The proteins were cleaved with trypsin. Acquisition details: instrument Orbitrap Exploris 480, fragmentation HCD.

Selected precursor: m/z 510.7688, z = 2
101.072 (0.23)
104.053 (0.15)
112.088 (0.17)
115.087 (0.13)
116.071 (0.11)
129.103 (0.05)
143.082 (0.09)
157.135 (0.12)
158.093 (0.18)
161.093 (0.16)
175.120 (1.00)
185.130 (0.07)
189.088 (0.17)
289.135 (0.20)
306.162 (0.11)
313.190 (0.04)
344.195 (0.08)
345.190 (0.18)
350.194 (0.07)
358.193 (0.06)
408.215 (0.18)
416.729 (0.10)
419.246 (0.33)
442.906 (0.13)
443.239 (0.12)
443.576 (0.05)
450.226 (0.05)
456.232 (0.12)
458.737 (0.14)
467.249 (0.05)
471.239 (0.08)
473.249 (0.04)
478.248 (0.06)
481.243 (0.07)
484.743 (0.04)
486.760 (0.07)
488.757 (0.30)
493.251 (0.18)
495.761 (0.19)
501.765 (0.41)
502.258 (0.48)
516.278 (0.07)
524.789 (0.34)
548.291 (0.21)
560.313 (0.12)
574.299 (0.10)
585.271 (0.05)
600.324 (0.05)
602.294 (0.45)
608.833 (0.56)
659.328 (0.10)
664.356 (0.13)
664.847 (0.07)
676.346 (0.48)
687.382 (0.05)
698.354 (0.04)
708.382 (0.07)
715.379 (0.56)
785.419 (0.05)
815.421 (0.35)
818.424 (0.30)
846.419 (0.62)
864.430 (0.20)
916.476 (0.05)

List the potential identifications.
STRQELMR
Conf.: confident

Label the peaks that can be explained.
* 175.120 = y1
* 306.162 = y2
* 419.246 = y3
* 548.291 = y4
* 676.346 = y5
* 416.729 = y6²⁺
* 467.249 = y7²⁺
* 189.088 = b2
* 345.190 = b3
* 473.249 = b4
* 602.294 = b5
* 715.379 = b6
* 358.193 = b6²⁺
* 846.419 = b7
* 158.093 = y1-NH3
* 289.135 = y2-NH3
* 659.328 = y5-NH3
* 815.421 = y6-NH3
* 408.215 = y6-NH3²⁺
* 916.476 = y7-NH3
* 458.737 = y7-NH3²⁺
* 585.271 = b5-NH3
* 698.354 = b6-NH3
* 161.093 = a2
* 574.299 = a5
* 687.382 = a6
* 818.424 = a7
* 501.765 = parent-H2O²⁺
* 502.258 = parent-NH3²⁺
* 101.072 = immonium Q
* 104.053 = immonium M
* 112.088 = immonium R-NH3

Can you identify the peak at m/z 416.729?
m/z 416.729, ion y6²⁺, the last 6 residues (RQELMR), charge 2+.

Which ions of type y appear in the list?
y1, y2, y3, y4, y5, y6 and y7.

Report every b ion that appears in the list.
b2, b3, b4, b5, b6 and b7.